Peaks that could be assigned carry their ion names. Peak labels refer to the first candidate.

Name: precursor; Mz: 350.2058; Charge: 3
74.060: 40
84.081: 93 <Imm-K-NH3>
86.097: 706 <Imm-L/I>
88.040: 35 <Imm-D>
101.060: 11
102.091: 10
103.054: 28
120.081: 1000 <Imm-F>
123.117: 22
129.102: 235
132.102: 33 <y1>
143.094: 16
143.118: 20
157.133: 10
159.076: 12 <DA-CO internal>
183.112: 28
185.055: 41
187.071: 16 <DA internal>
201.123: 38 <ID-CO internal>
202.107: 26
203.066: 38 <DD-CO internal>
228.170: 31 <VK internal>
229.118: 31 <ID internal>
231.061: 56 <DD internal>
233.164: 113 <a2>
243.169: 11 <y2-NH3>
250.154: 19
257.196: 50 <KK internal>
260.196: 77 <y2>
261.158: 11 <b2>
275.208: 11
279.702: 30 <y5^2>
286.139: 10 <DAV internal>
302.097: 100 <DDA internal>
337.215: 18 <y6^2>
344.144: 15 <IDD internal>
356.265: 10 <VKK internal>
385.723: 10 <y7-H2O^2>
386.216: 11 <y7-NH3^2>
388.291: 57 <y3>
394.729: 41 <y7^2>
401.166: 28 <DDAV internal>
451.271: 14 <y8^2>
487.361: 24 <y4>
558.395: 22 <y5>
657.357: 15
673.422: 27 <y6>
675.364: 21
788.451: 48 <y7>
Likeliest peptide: FIDDAVKKL
Certainty: 99%
Alternative assignments: nothing close
Modified residues: none
Chemical formula: C49H81N11O14
Precursor mass error: -0.8 ppm
Share of listed intensity explained: 84%
Bonds covered: 8 of 8
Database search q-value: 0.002
Source protein: Apolipoprotein B-100 (APOB, P04114)
Location: 2396-2404
Species: Homo sapiens
Order not fixed by the main ion series: none

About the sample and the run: The sample was sourced from Homo sapiens. Immunopeptidomes of renal cell carcinoma tumours from 13 patients were profiled to find tumour-specific HLA class I ligands and neoantigens. Patient exome sequencing gave personalised protein databases. Peptides were identified by database search and de novo sequencing, and each tumour's peptides were fractionated and run as a fraction series. Recorded for this sample: material: kidney tumour tissue; clinical group: renal cell carcinoma; extract: HLA class I immunopeptides (W6/32 immunoprecipitation); fraction: 2. No protease was used to prepare these peptides. The mass spectrometer used for acquisition was Q Exactive HF.